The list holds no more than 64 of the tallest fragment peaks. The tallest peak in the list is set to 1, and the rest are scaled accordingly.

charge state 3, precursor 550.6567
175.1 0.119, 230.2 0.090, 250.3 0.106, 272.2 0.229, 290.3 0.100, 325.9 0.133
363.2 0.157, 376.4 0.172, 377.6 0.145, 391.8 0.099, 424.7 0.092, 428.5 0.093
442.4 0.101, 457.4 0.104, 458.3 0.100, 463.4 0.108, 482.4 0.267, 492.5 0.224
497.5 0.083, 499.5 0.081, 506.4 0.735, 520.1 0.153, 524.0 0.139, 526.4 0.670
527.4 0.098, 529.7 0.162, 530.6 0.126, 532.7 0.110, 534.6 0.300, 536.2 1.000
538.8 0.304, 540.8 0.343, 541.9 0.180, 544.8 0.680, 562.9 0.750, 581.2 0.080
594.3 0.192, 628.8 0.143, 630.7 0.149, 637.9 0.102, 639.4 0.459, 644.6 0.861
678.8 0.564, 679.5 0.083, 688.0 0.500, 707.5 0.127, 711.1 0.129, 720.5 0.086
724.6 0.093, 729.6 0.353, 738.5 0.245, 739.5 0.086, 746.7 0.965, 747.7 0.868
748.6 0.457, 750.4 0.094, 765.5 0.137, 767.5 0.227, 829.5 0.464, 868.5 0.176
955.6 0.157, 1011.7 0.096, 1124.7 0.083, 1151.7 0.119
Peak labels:
- 175.1: y_1
- 250.3: b_2++
- 363.2: y_3
- 391.8: b_5++
- 442.4: b_6++
- 482.4: b_2-NH3
- 497.5: b_7-H2O++
- 499.5: b_2
- 506.4: b_7++
- 526.4: y_4
- 527.4: y_4 isotope
- 544.8: p-H2O+++
- 562.9: b_8++
- 639.4: y_5
- 644.6: b_9++
- 688.0: b_10++
- 729.6: b_11-H2O++
- 738.5: b_11++
- 765.5: b_5-NH3
- 767.5: y_6
- 868.5: y_7
- 955.6: y_8
- 1011.7: b_7
- 1124.7: b_8
- 1151.7: y_10
Interpretation: (+229.16)-LRPVSTQLYSTR - 99%
PTMs: a TMT 6/10/11-plex tag on the N-terminus; Precursor error: +1.2 ppm; Intensity explained: 45%; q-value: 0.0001; Protein: Chromosome transmission fidelity protein 18 homolog (CHTF18, Q8WVB6); Location: 773-784; Order not fixed by the main ion series: L1-R2, P3-V4

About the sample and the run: The sample under study is from Homo sapiens. Digest: trypsin. The fragmentation method was CID, and the measurements were made on Orbitrap Fusion Lumos. Low-resolution MS/MS; allow 0.5 m/z on fragment masses.